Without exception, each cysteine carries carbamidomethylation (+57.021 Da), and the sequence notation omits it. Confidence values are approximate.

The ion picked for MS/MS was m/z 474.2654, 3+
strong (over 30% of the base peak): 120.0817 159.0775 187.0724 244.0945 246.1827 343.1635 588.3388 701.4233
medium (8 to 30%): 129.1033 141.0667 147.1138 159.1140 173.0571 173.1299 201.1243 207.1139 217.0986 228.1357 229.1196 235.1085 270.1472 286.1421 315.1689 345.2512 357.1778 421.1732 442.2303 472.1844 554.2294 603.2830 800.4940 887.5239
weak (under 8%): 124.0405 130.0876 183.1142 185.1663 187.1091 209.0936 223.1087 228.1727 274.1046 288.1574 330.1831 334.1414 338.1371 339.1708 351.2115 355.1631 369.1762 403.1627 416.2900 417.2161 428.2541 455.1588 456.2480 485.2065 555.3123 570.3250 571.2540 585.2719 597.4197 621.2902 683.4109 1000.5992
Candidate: GEFSLSVLDGAVVK (confidence 0.99)
Elemental formula: C64H105N15O21
Calculated mass: 1419.7609 Da
Precursor mass error: +9.4 ppm
Species: Homo sapiens
Precursor neutral mass: 1419.774 Da
Order not shown by the fragments: G1-E2, D9-G10
Fragment matches: 120.0817 immonium F; 129.1033 y1-H2O; 130.0876 y1-NH3; 147.1138 y1; 159.0775 a2; 159.1140 int SV-CO; 173.0571 int DG; 173.1299 y3++; 183.1142 int SL-H2O; 187.0724 b2; 187.1091 int SV; 201.1243 int SL; 207.1139 int FS-CO; 217.0986 int FS-H2O; 228.1357 int GAV; 228.1727 y2-H2O; 229.1196 int LD; 235.1085 int FS; 244.0945 int DGA; 246.1827 y2; 270.1472 int SLS-H2O; 286.1421 int LDG; 288.1574 int SLS; 334.1414 b3; 343.1635 int DGAV; 345.2512 y3; 351.2115 y7++; 357.1778 int LDGA; 403.1627 b4-H2O; 416.2900 y4; 421.1732 b4; 570.3250 y6-H2O; 588.3388 y6; 603.2830 b6-H2O; 621.2902 b6; 683.4109 y7-H2O; 701.4233 y7; 800.4940 y8; 887.5239 y9

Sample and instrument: Taxonomy: Homo sapiens. Proteins were proteolysed with trypsin. The peptide ions were fragmented by HCD.